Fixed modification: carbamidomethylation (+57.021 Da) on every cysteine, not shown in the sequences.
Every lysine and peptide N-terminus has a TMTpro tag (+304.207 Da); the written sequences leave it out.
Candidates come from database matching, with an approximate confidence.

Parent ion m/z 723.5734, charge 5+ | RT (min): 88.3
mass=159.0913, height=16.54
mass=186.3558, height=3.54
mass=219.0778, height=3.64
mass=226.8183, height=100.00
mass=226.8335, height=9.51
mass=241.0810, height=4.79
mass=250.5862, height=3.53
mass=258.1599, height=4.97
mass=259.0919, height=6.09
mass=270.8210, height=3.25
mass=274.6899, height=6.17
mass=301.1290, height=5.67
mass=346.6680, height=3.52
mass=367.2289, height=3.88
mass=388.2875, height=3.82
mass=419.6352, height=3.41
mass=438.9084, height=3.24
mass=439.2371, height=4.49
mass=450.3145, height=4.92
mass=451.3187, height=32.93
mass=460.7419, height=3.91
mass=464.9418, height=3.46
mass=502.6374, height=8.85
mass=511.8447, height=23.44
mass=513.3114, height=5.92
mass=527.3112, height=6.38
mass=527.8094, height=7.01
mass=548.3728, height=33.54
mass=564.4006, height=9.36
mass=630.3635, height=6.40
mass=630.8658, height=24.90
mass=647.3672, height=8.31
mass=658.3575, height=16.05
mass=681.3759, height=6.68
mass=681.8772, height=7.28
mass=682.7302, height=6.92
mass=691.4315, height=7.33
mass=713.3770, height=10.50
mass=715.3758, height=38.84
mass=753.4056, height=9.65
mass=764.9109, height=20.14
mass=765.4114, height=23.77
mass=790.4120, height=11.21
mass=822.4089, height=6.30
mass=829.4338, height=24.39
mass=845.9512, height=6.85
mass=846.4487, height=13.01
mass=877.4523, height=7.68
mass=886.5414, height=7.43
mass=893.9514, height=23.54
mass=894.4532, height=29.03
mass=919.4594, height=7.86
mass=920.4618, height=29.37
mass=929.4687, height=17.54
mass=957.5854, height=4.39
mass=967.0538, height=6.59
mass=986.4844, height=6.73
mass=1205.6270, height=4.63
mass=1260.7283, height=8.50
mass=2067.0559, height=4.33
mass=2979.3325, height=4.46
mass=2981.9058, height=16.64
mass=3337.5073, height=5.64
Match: HRLDVQFDNVEEAIAM[Oxidation]SAM[Oxidation]YAANHLK [0.99]
Calculated monoisotopic mass: 3612.8314 Da | Intensity explained: 44% | Bonds covered: 13 of 25 | Order taken from the database: H1-Q6, F7-D8, A15-M16, S17-Y20, A22-H24
Fragment matches:
715.3758 → b9++
451.3187 → y1
920.4618 → b13-H2O++
894.4532 → b12++ iso1
829.4338 → b11++
765.4114 → b10++ iso1
893.9514 → b12++
764.9109 → b10++
929.4687 → b13++
658.3575 → b8++
790.4120 → y12-CH4SO++
713.3770 → y10++
564.4006 → y2
886.5414 → y5
681.8772 → y10-CH4SO++ iso1
527.8094 → b6++ iso1
681.3759 → y10-CH4SO++
527.3112 → b6++
822.4089 → y12++
439.2371 → b8+++
957.5854 → y6

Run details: The enzyme used for digestion was trypsin. Instrument: Orbitrap Fusion Lumos.